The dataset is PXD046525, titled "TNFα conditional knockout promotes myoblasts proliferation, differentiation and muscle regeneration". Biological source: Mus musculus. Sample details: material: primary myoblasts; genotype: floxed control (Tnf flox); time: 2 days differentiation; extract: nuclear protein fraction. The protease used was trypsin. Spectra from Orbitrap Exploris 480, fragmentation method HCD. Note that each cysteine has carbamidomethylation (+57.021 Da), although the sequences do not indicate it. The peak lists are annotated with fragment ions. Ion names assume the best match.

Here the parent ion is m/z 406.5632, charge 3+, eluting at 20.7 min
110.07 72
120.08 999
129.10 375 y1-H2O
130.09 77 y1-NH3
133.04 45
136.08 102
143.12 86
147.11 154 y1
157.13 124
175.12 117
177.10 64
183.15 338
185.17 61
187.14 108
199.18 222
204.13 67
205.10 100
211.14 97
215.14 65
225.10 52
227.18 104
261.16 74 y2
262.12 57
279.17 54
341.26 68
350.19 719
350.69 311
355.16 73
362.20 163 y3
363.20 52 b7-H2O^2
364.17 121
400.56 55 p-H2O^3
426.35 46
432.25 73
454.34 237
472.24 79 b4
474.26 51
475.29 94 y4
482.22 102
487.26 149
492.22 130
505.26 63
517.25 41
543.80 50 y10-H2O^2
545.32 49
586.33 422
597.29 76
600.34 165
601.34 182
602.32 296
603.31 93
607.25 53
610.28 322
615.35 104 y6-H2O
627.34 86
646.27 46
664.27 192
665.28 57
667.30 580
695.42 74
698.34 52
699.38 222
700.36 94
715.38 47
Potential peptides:
- LKDDLGTITNK (90%)
- KLVIVGDGACGK with an M+1 precursor (5%)
Different peptides fit this precursor.
Modifications: none | Elemental formula: C52H92N14O19 | Calculated mass: 1216.6663 Da | Precursor mass error: +1.2 ppm | Share of listed intensity explained: 13% | Backbone bonds with an ion: 5 of 10 | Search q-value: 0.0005 | Species: Mus musculus | Observed mass: 1216.668 Da | Order not fixed by the main ion series: L1-D4, L5-T7